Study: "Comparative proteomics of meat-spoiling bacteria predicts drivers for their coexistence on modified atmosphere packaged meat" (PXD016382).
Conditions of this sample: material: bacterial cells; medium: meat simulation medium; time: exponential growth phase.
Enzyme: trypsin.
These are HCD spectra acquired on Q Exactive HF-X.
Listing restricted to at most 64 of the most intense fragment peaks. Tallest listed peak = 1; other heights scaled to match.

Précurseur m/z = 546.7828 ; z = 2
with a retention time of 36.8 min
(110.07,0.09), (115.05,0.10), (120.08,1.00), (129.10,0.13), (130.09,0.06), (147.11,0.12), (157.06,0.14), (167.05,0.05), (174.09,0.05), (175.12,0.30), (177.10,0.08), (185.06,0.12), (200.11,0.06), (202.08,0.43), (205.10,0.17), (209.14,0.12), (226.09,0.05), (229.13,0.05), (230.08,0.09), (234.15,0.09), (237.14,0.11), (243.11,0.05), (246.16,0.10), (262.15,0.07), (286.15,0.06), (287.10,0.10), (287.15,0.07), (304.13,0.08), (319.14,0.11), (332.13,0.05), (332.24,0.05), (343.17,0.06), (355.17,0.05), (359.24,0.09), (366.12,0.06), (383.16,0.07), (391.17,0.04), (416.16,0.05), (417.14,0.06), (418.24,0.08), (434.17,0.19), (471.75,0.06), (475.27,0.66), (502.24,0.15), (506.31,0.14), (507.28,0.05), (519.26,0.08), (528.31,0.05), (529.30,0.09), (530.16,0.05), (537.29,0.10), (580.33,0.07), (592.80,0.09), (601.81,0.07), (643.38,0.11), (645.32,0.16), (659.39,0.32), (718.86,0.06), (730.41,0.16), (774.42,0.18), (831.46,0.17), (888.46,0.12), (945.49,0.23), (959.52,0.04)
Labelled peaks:
int(GG)	115.05
imm F	120.08
y1+	175.12
a2+	177.10
int(ND-CO)	202.08
b2+	205.10
y5-H2O++	229.13
int(ND)	230.08
y2+	262.15
int(GND)	287.10
b3+	319.14
int(NDL)	343.17
b4-H2O+	416.16
b4-NH3+	417.14
y4+	418.24
b4+	434.17
y5+	475.27
y7+	659.39
y8+	774.42
y9+	888.46
y10+	945.49
Top hit: FGNDLAGGVSR [secure]
Mods: none | Molecular formula: C46H73N15O16 | Bond coverage: 8 of 10 | From protein: Cell shape-determining protein MreC (mreC, A0AB35FYH9) | Measured neutral mass: 1091.551 Da